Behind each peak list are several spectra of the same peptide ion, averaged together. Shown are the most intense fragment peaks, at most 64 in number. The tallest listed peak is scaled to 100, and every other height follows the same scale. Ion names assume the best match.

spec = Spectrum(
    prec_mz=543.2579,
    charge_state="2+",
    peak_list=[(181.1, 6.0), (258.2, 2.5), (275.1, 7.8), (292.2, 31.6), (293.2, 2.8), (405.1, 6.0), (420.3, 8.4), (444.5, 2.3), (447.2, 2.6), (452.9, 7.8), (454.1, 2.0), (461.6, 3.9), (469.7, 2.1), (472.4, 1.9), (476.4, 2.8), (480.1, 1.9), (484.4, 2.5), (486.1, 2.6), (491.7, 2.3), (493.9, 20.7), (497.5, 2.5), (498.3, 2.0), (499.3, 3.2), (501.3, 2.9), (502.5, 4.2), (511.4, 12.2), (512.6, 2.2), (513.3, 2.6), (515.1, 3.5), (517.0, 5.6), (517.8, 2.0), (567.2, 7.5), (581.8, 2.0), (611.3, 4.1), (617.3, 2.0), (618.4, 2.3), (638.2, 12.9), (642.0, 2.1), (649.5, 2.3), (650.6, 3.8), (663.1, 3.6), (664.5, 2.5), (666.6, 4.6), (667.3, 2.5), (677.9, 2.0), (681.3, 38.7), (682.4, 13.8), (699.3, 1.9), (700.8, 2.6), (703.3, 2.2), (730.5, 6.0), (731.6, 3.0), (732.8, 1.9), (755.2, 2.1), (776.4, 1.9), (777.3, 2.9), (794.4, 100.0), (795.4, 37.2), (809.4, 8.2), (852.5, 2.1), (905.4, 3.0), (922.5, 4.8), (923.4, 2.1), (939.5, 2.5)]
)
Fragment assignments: y3 +WSK at 420.3 | y4 +M[+15.9949] at 567.2 | y5 +N at 681.3 | y6 +L at 794.4 | b2 +YQ at 292.2 | b6 at 852.5 | b7 +S at 939.5 | y6-18 at 776.4 | y7-17 at 905.4 | b2-17 at 275.1 | b4-18 at 501.3 | y5 13C at 682.4 | y6 13C at 795.4
ID: YQLNM[+15.9949]WSK
ID confidence: confident, 99%
Competing matches: none
Modified residues: oxidation on M5 | Formula: C49H72N12O14S | Bonds covered: 6 of 7 | Protein: Lipopolysaccharide export system permease protein LptG (lptG, P0ADC6) | Species: Escherichia coli | Residues whose order the peaks leave open: Y1-Q2

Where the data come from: Organism(s): Escherichia coli. The spectra were recorded with CID fragmentation. Fragment m/z values are accurate only to about 0.5.